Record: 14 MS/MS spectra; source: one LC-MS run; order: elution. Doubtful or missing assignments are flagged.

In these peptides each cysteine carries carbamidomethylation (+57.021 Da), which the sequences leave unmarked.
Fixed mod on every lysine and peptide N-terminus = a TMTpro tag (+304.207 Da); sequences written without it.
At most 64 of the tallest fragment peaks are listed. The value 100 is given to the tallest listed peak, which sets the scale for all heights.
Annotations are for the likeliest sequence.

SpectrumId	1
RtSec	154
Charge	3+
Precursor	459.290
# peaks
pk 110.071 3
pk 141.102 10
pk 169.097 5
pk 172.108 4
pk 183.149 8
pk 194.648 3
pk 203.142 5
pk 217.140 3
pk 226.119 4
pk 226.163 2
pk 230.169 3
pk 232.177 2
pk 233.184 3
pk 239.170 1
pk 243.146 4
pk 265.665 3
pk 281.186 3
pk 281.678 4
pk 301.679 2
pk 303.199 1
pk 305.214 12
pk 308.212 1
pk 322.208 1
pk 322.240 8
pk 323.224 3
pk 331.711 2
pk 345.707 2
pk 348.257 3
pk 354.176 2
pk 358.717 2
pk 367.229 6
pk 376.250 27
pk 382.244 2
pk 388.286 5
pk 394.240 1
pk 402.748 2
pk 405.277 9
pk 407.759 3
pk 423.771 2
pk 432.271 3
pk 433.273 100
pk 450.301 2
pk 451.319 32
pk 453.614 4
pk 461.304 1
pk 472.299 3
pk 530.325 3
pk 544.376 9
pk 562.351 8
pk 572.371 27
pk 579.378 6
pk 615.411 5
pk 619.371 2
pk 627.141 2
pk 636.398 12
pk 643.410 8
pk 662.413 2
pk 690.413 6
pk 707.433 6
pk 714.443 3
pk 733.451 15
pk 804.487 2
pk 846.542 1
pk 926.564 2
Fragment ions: b1 = 433.273, y1 = 451.319, y4 = 733.451, intact tag = 305.214, a1 = 405.277, b3 = 643.410, y2-NH3 = 562.351, y4++ = 367.229, y2 = 579.378, a3 = 615.411, y2-NH3++ = 281.678, prec-NH3+++ = 453.614, b4 = 714.443, b2 = 530.325, y6++ = 472.299, y3++ = 331.711, y3 = 662.413, y5++ = 423.771, y4-NH3++ = 358.717, y1++ = 226.163, y6-NH3 = 926.564, y5 = 846.542
Matches:
1) QPLAT(-18.01)QK, fairly confident

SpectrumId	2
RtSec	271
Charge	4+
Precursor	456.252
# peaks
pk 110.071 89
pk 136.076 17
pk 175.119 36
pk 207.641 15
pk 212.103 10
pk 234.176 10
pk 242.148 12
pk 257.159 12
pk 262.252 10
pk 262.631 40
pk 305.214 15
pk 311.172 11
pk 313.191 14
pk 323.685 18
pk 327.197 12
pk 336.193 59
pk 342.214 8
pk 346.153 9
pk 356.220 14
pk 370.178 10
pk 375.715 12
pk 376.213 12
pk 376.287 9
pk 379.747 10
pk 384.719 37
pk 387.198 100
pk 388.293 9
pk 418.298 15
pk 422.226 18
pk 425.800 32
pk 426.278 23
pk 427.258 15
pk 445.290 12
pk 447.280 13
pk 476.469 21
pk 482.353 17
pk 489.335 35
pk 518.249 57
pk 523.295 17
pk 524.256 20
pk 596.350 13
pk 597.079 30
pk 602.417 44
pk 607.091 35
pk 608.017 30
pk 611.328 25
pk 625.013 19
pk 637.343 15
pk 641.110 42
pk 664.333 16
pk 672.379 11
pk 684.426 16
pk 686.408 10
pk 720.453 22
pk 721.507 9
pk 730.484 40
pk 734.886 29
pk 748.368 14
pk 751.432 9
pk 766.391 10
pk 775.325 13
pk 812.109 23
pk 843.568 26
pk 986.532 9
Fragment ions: nothing assigned
Matches: unidentified

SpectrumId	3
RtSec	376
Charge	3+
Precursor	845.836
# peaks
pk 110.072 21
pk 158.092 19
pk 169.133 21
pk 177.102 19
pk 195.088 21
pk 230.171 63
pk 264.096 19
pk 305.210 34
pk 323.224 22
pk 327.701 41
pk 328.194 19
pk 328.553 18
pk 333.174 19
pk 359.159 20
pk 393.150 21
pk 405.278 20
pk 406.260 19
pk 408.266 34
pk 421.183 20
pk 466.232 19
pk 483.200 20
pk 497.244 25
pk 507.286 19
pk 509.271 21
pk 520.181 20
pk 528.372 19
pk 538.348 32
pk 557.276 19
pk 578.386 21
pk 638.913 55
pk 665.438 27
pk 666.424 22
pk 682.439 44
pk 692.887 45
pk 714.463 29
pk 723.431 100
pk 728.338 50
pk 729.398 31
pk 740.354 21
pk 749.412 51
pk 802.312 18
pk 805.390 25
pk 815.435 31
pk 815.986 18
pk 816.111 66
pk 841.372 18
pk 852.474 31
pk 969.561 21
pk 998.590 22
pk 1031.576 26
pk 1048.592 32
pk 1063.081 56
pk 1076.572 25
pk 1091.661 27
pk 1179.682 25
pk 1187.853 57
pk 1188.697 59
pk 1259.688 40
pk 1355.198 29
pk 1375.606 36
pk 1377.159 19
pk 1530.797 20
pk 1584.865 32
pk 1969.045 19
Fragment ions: y5 = 723.431, b6++ = 638.913, y10 = 1259.688, y8 = 1048.592, y2 = 538.348, y6 = 852.474, y8-NH3 = 1031.576, b1 = 406.260
Matches:
1) TLPEVKPNPVEGGASK, fairly confident

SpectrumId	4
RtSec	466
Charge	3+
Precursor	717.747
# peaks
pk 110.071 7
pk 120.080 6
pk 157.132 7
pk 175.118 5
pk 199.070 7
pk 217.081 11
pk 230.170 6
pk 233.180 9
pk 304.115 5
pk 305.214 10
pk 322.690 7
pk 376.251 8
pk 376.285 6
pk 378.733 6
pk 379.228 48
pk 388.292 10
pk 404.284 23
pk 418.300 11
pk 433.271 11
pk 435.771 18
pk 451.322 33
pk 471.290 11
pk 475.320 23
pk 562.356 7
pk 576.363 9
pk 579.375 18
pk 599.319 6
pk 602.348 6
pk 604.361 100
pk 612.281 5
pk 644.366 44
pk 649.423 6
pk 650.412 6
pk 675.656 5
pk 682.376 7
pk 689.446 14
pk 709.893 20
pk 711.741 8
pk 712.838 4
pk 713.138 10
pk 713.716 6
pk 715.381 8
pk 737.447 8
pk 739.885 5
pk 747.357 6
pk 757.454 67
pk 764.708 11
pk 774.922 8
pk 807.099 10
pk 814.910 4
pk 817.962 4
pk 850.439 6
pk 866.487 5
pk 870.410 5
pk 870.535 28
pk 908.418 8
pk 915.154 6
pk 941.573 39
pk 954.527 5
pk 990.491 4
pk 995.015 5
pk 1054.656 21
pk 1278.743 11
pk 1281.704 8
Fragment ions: b5 = 757.454, b4 = 644.366, b7 = 941.573, y1 = 451.322, b6 = 870.535, b8 = 1054.656, y2 = 579.375, b2 = 433.271, intact tag = 305.214, y4 = 737.447, b1 = 376.251, prec-H2O+++ = 711.741, y10 = 1281.704, y2-NH3 = 562.356, y3 = 650.412, y5 = 866.487, int(SSE) = 304.115
Matches:
1) AGPNLIAIGSSESAQK, confident

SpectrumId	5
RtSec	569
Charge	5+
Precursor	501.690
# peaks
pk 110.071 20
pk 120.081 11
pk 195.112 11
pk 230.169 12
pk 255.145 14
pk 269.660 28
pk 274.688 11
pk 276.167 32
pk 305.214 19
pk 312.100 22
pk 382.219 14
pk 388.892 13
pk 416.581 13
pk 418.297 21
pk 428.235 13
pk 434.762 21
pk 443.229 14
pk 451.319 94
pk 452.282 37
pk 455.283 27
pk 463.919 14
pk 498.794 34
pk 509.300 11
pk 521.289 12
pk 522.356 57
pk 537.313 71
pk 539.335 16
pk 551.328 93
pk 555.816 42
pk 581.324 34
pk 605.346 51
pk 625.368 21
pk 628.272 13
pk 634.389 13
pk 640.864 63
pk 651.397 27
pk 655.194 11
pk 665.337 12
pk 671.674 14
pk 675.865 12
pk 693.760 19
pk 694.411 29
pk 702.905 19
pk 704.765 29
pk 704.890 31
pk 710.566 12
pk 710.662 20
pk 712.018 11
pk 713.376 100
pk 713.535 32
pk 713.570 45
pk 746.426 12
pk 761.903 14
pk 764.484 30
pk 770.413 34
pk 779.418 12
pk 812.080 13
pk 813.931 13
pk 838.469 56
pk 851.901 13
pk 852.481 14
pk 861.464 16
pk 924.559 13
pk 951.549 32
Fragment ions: y1 = 451.319, b9++ = 640.864, y2 = 522.356, b8++ = 605.346, b7++ = 555.816, b11++ = 770.413, b6++ = 498.794, b10++ = 704.890, y4 = 764.484, y3 = 651.397, b5++ = 434.762, b1 = 418.297, Imm-H = 110.071, intact tag = 305.214, b13-H2O++ = 861.464, b11-NH3++ = 761.903, b12++ = 813.931
Matches:
1) ILEAHQNVAQMSLIEAK as its M+1 isotope, confident

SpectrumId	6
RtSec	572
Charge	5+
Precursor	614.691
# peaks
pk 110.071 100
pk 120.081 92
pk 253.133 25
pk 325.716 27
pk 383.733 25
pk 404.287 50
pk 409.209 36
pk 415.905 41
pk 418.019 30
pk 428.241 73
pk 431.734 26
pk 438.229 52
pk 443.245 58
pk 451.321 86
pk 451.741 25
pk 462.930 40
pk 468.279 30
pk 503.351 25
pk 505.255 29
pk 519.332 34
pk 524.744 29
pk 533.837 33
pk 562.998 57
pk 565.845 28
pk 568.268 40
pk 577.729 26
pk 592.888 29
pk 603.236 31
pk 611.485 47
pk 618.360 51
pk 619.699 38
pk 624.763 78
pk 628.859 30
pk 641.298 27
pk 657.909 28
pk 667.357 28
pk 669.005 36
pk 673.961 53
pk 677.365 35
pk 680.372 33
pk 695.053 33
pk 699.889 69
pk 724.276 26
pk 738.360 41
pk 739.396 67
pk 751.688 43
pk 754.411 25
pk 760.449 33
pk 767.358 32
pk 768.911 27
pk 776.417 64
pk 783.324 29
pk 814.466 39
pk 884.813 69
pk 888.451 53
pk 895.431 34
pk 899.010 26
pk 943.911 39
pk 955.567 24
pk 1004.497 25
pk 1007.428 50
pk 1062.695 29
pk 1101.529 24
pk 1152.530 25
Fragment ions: nothing assigned
Matches: no reliable match

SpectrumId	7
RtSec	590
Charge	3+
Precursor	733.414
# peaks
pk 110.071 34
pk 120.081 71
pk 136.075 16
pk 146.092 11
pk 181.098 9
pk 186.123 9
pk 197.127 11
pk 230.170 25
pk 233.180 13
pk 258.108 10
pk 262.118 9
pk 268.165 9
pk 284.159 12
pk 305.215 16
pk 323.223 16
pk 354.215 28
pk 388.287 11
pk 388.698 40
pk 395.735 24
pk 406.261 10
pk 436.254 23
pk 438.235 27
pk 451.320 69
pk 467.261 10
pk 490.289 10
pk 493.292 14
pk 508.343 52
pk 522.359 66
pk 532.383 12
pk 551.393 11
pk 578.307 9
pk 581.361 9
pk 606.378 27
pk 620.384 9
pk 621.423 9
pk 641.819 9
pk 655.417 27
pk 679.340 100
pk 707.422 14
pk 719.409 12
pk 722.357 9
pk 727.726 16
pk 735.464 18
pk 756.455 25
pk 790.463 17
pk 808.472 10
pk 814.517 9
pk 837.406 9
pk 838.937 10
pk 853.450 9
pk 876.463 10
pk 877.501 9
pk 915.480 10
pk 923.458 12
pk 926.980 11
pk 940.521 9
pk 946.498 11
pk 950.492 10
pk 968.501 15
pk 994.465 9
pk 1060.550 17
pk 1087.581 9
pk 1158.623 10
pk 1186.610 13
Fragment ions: b4 = 679.340, Imm-F = 120.081, y1 = 451.320, y2 = 522.359, b1 = 436.254, y4 = 735.464, intact tag = 305.215, prec-NH3+++ = 727.726, b7 = 946.498, b13++ = 838.937, int(PVA) = 268.165, y3 = 621.423
Matches:
1) MAGDPVAN(+0.98)VRFNVAK, tentative
2) MAGDPVANVRFN(+0.98)VAK, tentative

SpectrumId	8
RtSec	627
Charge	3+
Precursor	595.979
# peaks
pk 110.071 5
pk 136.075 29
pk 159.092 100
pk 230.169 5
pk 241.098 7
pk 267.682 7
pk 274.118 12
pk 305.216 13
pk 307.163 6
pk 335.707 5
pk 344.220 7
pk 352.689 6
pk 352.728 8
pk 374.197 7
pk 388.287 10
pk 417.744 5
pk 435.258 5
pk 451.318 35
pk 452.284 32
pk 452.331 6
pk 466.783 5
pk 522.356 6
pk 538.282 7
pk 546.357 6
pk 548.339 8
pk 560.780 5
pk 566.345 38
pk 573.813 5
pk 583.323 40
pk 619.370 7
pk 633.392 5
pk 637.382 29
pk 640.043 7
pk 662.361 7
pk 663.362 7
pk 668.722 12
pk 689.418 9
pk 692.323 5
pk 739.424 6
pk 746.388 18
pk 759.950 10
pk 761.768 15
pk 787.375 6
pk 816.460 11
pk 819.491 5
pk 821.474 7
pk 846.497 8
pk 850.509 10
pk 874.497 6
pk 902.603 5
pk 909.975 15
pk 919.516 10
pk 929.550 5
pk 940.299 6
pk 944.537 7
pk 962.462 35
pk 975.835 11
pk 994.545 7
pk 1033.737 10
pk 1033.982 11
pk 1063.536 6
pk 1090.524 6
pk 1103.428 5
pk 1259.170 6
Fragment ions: Imm-W = 159.092, b2 = 583.323, y2 = 566.345, b5 = 962.462, y1 = 451.318, b1 = 452.284, y3 = 637.382, Imm-Y = 136.075, b3 = 746.388, intact tag = 305.216, y2-H2O = 548.339, y3-H2O = 619.370
Matches:
1) FMYTDWADK as its M+1 isotope, confident

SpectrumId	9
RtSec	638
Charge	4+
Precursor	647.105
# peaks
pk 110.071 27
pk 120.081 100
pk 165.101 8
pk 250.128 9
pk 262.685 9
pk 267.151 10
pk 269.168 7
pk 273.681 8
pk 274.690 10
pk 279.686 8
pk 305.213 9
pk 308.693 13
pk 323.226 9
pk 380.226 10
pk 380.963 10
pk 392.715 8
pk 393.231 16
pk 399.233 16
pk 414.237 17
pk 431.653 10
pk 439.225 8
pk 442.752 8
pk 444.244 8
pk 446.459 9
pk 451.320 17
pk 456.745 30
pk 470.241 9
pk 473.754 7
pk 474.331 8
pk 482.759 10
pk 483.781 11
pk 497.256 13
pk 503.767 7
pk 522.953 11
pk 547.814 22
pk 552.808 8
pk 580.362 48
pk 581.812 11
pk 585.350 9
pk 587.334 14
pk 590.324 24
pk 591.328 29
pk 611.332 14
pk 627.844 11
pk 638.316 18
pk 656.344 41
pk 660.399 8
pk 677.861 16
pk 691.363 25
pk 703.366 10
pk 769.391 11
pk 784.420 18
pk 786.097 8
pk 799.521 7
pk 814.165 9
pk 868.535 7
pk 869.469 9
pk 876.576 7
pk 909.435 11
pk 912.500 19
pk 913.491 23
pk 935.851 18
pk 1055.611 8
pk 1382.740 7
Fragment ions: Imm-F = 120.081, y2 = 580.362, b5++ = 456.745, Imm-H = 110.071, b10++ = 691.363, b8++ = 590.324, b4 = 784.420, y1 = 451.320, b8-NH3++ = 581.812, int(PLGMA) = 470.241, intact tag = 305.213, b7-H2O++ = 552.808, b4++ = 392.715, y6 = 1055.611
Matches:
1) HVQDQPLGMAFVTFQEK as its M+2 isotope, fairly confident

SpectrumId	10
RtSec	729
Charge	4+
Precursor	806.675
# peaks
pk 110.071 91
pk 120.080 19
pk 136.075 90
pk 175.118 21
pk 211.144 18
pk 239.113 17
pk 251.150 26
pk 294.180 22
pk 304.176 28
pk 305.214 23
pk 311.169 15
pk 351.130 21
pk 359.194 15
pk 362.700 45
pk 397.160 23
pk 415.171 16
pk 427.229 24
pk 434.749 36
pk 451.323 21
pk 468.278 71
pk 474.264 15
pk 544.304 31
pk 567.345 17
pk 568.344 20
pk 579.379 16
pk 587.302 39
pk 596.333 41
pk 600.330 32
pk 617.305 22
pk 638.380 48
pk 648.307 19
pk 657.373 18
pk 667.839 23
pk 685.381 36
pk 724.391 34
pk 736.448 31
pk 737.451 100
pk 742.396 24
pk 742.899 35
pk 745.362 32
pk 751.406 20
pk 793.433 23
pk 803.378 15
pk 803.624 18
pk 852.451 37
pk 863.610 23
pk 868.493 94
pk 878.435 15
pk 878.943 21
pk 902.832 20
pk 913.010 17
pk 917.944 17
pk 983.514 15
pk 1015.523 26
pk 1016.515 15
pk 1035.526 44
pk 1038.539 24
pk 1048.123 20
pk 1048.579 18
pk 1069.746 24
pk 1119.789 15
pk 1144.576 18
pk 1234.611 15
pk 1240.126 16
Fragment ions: Imm-H = 110.071, Imm-Y = 136.075, b1 = 468.278, b2 = 596.333, y5 = 587.302, b4 = 852.451, b3 = 724.391, b5 = 1015.523, y18-H2O++ = 1038.539, intact tag = 305.214, y15++ M+1 = 878.943, y1 = 175.118, a2 = 568.344, Imm-F = 120.080, y10 = 1144.576, y7 = 803.378, y15++ = 878.435, b23+++ = 1016.515, y17++ = 983.514
Matches:
1) YQQQYLQPLPLTHYELVTDAFGHR as its M+2 isotope, fairly confident

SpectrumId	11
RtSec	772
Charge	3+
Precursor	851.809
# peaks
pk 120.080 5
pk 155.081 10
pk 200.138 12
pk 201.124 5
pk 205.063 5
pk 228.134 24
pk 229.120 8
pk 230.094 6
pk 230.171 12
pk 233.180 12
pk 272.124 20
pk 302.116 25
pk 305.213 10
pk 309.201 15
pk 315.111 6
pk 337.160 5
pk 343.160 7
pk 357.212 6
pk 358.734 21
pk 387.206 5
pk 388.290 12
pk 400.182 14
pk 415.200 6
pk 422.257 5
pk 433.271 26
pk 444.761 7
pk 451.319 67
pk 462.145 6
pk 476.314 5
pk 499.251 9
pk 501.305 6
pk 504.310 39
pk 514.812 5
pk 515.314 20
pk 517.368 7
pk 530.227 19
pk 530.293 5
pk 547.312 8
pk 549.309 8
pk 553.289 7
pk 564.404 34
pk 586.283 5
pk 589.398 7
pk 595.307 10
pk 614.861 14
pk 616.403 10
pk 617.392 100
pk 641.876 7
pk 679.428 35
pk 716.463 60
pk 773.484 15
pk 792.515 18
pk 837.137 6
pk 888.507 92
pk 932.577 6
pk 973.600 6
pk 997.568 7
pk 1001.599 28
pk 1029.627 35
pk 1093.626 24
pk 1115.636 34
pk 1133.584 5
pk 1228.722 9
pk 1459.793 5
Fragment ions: b3 = 617.392, b6 = 888.507, y1 = 451.319, b4 = 716.463, b2 = 504.310, y3 = 679.428, y2 = 564.404, b8 = 1115.636, b7 = 1001.599, b1 = 433.271, int(P(+15.99)GM) = 302.116, int(IN) = 228.134, y7 = 1093.626, int(VGD) = 272.124, int(P(+15.99)GMLD) = 530.227, y4 = 792.515, b5 = 773.484, int(GDIN) = 400.182, int(IN-CO) = 200.138, intact tag = 305.213, b9 = 1228.722, int(DI) = 229.120, y7++ = 547.312, int(DIN) = 343.160, a3 = 589.398, a7 = 973.600, int(CP(+15.99)GM) = 462.145, int(P(+15.99)GML) = 415.200, b11 = 1459.793, a2 = 476.314, int(DI-CO) = 201.124
Matches:
1) QAIVGDINIACP(+15.99)GMLDLK as its M+1 isotope, leaning
2) QAIVGDINIACPGM(+15.99)LDLK as its M+1 isotope, doubtful
The fragments leave the site open.

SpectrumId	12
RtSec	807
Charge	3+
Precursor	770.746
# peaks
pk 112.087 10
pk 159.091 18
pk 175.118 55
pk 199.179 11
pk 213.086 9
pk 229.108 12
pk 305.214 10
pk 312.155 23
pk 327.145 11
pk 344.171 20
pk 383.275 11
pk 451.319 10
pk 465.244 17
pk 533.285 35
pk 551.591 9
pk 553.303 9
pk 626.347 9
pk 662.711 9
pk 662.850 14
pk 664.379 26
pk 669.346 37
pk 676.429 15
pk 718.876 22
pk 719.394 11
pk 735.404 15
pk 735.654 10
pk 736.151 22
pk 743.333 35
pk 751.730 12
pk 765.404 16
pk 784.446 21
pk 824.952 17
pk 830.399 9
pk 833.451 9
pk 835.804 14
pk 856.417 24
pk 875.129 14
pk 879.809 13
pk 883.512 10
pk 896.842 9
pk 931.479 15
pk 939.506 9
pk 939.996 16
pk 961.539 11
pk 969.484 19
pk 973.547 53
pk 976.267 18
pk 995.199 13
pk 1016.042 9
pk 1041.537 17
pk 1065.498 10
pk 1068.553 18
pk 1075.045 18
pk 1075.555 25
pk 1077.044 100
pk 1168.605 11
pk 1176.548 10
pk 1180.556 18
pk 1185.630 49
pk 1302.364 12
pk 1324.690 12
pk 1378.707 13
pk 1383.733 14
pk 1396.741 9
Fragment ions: y1 = 175.118, y8 = 973.547, y10 = 1185.630, b8++ = 669.346, y4 = 533.285, b3 = 743.333, b4 = 856.417, int(PDV) = 312.155, b9++ = 718.876, y13++ = 784.446, y2-NH3 = 344.171, b15++ = 1068.553, Imm-W = 159.091, b11++ = 824.952, b1 = 465.244, b13++ = 939.996, b13-NH3++ = 931.479, y11-NH3++ = 662.850, y11-NH3 = 1324.690, y12-NH3++ = 719.394, int(LLR) = 383.275, y10-NH3 = 1168.605, intact tag = 305.214, Imm-R-NH3 = 112.087, y14-NH3++ = 833.451, int(PD) = 213.086
Matches:
1) CYDLLRPDVVLETAWR, confident

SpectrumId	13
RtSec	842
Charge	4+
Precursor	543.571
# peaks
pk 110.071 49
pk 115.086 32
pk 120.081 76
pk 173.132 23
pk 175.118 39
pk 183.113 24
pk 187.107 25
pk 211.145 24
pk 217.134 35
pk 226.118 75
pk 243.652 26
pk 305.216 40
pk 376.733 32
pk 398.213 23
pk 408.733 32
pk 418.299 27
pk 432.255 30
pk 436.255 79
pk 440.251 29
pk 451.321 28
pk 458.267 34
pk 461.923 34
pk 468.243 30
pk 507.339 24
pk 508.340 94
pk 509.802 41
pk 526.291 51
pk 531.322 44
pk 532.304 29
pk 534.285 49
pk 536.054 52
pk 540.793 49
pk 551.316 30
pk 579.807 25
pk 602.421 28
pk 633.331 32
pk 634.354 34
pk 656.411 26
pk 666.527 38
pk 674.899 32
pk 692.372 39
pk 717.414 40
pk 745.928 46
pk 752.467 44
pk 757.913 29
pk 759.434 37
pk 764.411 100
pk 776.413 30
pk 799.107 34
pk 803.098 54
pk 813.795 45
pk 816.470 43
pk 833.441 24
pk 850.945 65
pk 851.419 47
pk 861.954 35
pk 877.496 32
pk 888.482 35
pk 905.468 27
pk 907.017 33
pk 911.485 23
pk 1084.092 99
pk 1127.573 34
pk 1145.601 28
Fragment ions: b5 = 764.411, y2 = 508.340, Imm-F = 120.081, y4 = 752.467, intact tag = 305.216, y4++ = 376.733, b6 = 877.496, b3-H2O = 532.304, y1 = 451.321
Matches:
1) TGSVDIIVTDLPFGK as its M+1 isotope, leaning

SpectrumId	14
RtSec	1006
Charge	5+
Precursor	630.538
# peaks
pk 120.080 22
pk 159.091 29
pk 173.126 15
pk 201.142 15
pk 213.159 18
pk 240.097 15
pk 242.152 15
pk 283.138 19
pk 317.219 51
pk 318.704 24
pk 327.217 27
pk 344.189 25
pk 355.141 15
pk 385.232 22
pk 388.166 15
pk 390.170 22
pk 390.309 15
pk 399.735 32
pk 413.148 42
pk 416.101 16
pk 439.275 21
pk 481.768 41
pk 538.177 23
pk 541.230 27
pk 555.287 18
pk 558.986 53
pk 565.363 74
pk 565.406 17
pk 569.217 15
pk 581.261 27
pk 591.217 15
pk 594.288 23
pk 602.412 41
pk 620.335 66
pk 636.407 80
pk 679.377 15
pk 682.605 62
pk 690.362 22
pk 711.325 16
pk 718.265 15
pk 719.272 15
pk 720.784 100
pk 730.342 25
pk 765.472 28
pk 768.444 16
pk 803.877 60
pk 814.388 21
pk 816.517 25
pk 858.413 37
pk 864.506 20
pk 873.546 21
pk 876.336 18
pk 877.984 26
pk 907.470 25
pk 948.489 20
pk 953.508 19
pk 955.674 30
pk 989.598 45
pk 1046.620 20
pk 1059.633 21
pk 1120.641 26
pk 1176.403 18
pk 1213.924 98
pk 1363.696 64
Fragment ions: nothing assigned
Matches: no peptide assigned

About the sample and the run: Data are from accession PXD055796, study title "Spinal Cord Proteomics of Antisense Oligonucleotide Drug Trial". Source organism: Homo sapiens. Sample details: run type: fraction series; material: spinal cord tissue; extract: high-pH reversed-phase peptide fraction; fraction: 06. Enzymatic digestion was performed using trypsin. Recorded with HCD fragmentation (instrument: Orbitrap Astral).